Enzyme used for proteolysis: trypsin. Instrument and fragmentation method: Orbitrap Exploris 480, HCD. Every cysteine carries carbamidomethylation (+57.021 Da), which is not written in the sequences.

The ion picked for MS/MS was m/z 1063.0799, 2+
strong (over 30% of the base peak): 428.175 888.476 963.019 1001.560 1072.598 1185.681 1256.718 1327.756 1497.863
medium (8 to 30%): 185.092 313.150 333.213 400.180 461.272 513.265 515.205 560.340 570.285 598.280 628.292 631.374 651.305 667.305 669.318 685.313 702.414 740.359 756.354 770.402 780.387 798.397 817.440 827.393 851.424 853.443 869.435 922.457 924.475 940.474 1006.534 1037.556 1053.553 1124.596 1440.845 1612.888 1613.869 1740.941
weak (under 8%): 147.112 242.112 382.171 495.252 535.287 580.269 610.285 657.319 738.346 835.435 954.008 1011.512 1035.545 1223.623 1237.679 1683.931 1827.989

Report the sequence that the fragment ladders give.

Neutral mass 2124.145 Da (precursor m/z 1063.0799, 2+).

y series, reading in from the C-terminus, initial value water plus a proton (19.018):
y1 147.112: +128.094 = K
y3 333.213: +186.101 = a gap that may be S + V (this step gives no order)
y4 461.272: +128.059 = Q
y5 560.340: +99.068 = V
y6 631.374: +71.034 = A
y7 702.414: +71.040 = A
y8 817.440: +115.026 = D
y9 888.476: +71.036 = A
y10 1001.560: +113.084 = L/I
y11 1072.598: +71.038 = A
y12 1185.681: +113.083 = L/I
y13 1256.718: +71.037 = A
y14 1327.756: +71.038 = A
y15 1440.845: +113.089 = L/I
y16 1497.863: +57.018 = G
y17 1612.888: +115.025 = D
y18 1683.931: +71.043 = A
y19 1740.941: +57.010 = G
y20 1827.989: +87.048 = S
Mass difference, last y ion to MH+: 297.16 = residues left unassigned

The b-ion series, read from the N-terminus, with a start of 1.007 (one proton):
b? 513.265: +512.258 = residues left unassigned
b? 628.292: +115.027 = D
b? 685.313: +57.021 = G
b? 798.397: +113.084 = L/I
b? 869.435: +71.038 = A
b? 940.474: +71.039 = A
b? 1053.553: +113.079 = L/I
b? 1124.596: +71.043 = A
b? 1237.679: +113.083 = L/I

Together the steps give [297.16]SGADGLAALALADAAVQ[186.101]K, with each open stretch written as its mass. Any L could be I.

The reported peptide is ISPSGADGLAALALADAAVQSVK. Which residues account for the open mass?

297.16 Da is ISP, whose residues add up to 297.169.
186.101 Da is SV, whose residues add up to 186.100.
The peptide's calculated mass is 2124.143 Da.

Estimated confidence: 99%
Fragment assignments: y(1) 147.112, y(3) 333.213, y(4) 461.272, y(5) 560.340, y(6) 631.374, y(7) 702.414, y(8) 817.440, y(9) 888.476, y(10) 1001.560, y(11) 1072.598, y(12) 1185.681, y(13) 1256.718, y(14) 1327.756, y(15) 1440.845, y(16) 1497.863, y(17) 1612.888, y(18) 1683.931, y(19) 1740.941, y(20) 1827.989, y(21)(2+) 963.019, y(22)(2+) 1006.534, b(6) 513.265, b(7) 628.292, b(8) 685.313, b(9) 798.397, b(10) 869.435, b(11) 940.474, b(12) 1053.553, b(13) 1124.596, b(14) 1237.679, y(21)-H2O(2+) 954.008, b(6)-H2O 495.252, b(7)-H2O 610.285, b(8)-H2O 667.305, b(9)-H2O 780.387, b(10)-H2O 851.424, b(11)-H2O 922.457, b(12)-H2O 1035.545, a(8) 657.319, a(9) 770.402, internal SP 185.092, internal PSG 242.112, internal PSGA 313.150, internal PSGAD 428.175